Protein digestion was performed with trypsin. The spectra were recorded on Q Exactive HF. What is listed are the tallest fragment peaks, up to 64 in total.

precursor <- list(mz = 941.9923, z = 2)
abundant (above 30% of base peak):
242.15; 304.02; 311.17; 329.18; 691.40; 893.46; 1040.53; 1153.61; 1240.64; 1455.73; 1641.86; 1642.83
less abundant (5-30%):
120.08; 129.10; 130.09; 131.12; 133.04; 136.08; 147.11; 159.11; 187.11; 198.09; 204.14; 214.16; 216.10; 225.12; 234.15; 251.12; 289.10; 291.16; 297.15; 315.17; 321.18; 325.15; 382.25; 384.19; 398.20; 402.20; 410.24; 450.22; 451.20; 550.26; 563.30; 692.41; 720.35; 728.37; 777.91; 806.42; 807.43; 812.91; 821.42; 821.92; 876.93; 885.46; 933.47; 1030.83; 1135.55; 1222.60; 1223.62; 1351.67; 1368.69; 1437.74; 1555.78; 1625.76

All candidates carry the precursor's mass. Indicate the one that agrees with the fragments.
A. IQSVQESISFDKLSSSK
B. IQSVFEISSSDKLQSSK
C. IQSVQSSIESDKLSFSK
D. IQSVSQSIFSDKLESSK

Candidate D. The number of matched b and y ions is 11 for A, 11 for B, 13 for C and 19 for D.

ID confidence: very strong
Ion assignments: imm F (120.08); y1-H2O (129.10); y1-NH3 (130.09); y1 (147.11); int. SV-CO (159.11); int. SV (187.11); int. QS-H2O (198.09); a2 (214.16); int. QS (216.10); b2-NH3 (225.12); y2 (234.15); b2 (242.15); int. QSV-H2O (297.15); b3-H2O (311.17); int. QSV (315.17); y3 (321.18); b3 (329.18); int. QSVS (402.20); b4-H2O (410.24); y4 (450.22); y5 (563.30); y6 (691.40); y13 2+ (728.37); y14 2+ (777.91); y7 (806.42); y15-NH3 2+ (812.91); y15 2+ (821.42); y15 2+ isotope (821.92); y16-NH3 2+ (876.93); y16 2+ (885.46); y8 (893.46); prec-NH3 2+ (933.47); y9 (1040.53); y10 (1153.61); y11-NH3 (1223.62); y11 (1240.64); y12-NH3 (1351.67); y12 (1368.69); y13-H2O (1437.74); y13 (1455.73)